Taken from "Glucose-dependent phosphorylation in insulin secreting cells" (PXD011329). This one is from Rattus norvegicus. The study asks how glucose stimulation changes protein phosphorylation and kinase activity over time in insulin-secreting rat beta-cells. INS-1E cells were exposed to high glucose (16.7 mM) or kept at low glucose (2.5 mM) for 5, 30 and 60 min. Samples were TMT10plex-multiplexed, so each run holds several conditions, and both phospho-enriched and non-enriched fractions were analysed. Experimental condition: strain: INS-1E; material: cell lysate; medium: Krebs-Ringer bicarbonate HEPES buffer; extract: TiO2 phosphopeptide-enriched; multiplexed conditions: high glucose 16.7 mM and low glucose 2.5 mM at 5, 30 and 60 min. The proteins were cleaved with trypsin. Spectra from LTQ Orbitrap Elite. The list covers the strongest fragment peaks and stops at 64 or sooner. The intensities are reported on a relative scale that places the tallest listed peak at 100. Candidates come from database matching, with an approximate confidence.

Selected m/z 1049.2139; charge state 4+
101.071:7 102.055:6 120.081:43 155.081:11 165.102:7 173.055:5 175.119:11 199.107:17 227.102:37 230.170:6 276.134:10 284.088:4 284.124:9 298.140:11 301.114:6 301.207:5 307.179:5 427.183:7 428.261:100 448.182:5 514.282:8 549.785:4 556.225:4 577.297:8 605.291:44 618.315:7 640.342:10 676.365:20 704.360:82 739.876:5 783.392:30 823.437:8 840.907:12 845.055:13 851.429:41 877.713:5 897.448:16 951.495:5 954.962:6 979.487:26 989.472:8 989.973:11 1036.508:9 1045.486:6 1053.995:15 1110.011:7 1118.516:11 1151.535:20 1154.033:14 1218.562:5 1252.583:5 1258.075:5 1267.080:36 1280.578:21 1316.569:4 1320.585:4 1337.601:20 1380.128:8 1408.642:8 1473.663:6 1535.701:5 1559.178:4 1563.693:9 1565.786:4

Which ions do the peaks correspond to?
{"175.119": "y1+", "428.261": "y4+", "640.342": "y6+", "549.785": "y11++", "618.315": "y12++", "739.876": "y15++", "1565.786": "y16+", "783.392": "y16++", "840.907": "y17++", "897.448": "y18++", "954.962": "y19++", "877.713": "y25+++", "301.207": "b1+", "605.291": "b4+", "704.360": "b5+", "851.429": "b6+", "979.487": "b7+", "1036.508": "b8+", "1151.535": "b9+", "1280.578": "b10+", "1337.601": "b11+", "1563.693": "b13+", "989.472": "y20-H3PO4++", "1053.995": "y21-H3PO4++", "1118.516": "y22-H3PO4++", "1154.033": "y23-H3PO4++", "1218.562": "y24-H3PO4++", "1267.080": "y25-H3PO4++", "1380.128": "y27-H3PO4++", "1408.642": "y28-H3PO4++", "1559.178": "y31-H3PO4++", "577.297": "a4+", "676.365": "a5+", "823.437": "a6+", "951.495": "a7+", "1252.583": "a10+", "1535.701": "a13+", "155.081": "int GP", "173.055": "int GD", "199.107": "int PE-CO", "227.102": "int PE", "276.134": "int FQ", "284.124": "int EGP", "298.140": "int PEA", "301.114": "int QGD", "427.183": "int EPEA", "448.182": "int FQGD", "556.225": "int PEAEE", "101.071": "Q immonium", "102.055": "E immonium", "120.081": "F immonium", "230.170": "cleaved tag", "989.973": "y20-H3PO4++ isotope"}

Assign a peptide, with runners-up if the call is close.
(tmt)-AGSC(cam)VFQGDEGPEPEAEES(ph)DLDSGSVHSASGRPDGPVR
Conf.: high

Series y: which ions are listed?
y1, y4, y6, y11, y12, y15, y16, y17, y18, y19 and y25.

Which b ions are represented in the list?
b1, b4, b5, b6, b7, b8, b9, b10, b11 and b13.

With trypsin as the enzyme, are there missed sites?
Missed cleavages: none.

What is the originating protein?
Chromodomain helicase DNA binding protein 3 (Chd3, A0A8I6GIY0), residues 362 to 399; number of other genes with the same peptide: 2.